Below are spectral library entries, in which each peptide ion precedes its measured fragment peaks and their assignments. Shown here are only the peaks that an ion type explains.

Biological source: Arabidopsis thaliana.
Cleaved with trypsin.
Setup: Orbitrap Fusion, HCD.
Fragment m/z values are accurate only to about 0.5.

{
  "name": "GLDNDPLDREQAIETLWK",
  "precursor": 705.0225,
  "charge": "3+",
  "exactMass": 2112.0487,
  "Mz": [333.22, 547.31, 563.43, 637.63, 658.33, 676.34, 695.09, 751.30, 789.34, 799.88, 857.81, 860.44, 914.60, 971.88],
  "height": [271, 114, 45, 114, 53, 71, 123, 39, 56, 999, 335, 50, 109, 63],
  "label": ["y2+", "y4+", "b10++", "y10++", "y5-H2O+", "y5+", "y11++", "y12++", "y6+", "y13++", "y14++", "y7+", "y15++", "y16++"]
}
ID confidence: 0.99

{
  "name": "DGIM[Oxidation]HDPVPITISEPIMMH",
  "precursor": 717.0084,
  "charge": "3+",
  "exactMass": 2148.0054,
  "Mz": [287.11, 314.66, 418.04, 441.33, 489.75, 570.28, 628.23, 685.24, 859.37, 881.33, 882.33, 957.38, 1058.43, 1268.58],
  "height": [307, 149, 153, 91, 297, 89, 450, 538, 119, 999, 374, 210, 260, 106],
  "label": ["y2+", "y5++", "y3+", "b8++", "b9++", "b5+", "y5+", "b6+", "y15++", "b8+", "b8+ iso1", "y8+", "y9+", "y11+"]
}
ID confidence: 0.99

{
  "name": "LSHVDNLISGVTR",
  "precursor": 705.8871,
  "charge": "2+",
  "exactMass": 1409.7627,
  "Mz": [276.19, 320.29, 338.23, 409.25, 432.30, 437.31, 519.33, 520.20, 552.24, 553.12, 605.89, 632.40, 633.38, 640.44, 649.84, 666.30, 696.85, 745.50, 779.43, 780.37, 859.51, 860.54, 892.42, 957.51, 974.56, 975.64, 1056.51, 1073.59, 1074.63, 1210.59],
  "height": [104, 238, 542, 70, 63, 162, 270, 67, 108, 42, 869, 318, 119, 89, 126, 84, 115, 140, 178, 59, 334, 133, 47, 49, 999, 514, 33, 620, 371, 34],
  "label": ["y2+", "b3-H2O+", "b3+", "a4+", "y4+", "b4+", "y5+", "y5+ iso1", "b5+", "b5+ iso1", "y11++", "y6+", "y6+ iso1", "y12-H2O++", "y12++", "b6+", "prec-H2O++", "y7+", "b7+", "b7+ iso1", "y8+", "y8+ iso1", "b8+", "y9-NH3+", "y9+", "y9+ iso1", "y10-NH3+", "y10+", "y10+ iso1", "y11+"]
}
ID confidence: 0.99

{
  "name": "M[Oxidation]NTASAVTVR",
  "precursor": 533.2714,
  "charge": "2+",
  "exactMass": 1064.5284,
  "Mz": [245.03, 262.05, 274.14, 345.09, 363.15, 375.33, 474.36, 475.39, 545.35, 546.29, 592.36, 632.44, 633.49, 703.42, 704.30, 786.42, 804.51, 805.42, 874.36, 901.43, 918.52],
  "height": [195, 456, 55, 165, 218, 199, 238, 57, 258, 55, 84, 839, 299, 999, 562, 266, 710, 319, 49, 80, 191],
  "label": ["b2-NH3+", "b2+", "y2+", "b3-H2O+", "b3+", "y3+", "y4+", "y4+ iso1", "y5+", "y5+ iso1", "b6+", "y6+", "y6+ iso1", "y7+", "y7+ iso1", "y8-H2O+", "y8+", "y8+ iso1", "b9-NH3+", "y9-NH3+", "y9+"]
}
ID confidence: 0.99

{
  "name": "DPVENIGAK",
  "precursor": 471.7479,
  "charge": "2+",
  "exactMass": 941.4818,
  "Mz": [201.15, 213.04, 218.14, 275.22, 312.23, 388.27, 414.32, 441.18, 485.27, 502.26, 503.24, 555.21, 613.34, 631.36, 730.54, 731.60],
  "height": [46, 290, 76, 367, 145, 158, 389, 66, 99, 288, 88, 57, 267, 810, 999, 367],
  "label": ["y2-NH3+", "b2+", "y2+", "y3+", "b3+", "y4+", "y8++", "b4+", "y5-NH3+", "y5+", "y5+ iso1", "b5+", "y6-H2O+", "y6+", "y7+", "y7+ iso1"]
}
ID confidence: 0.99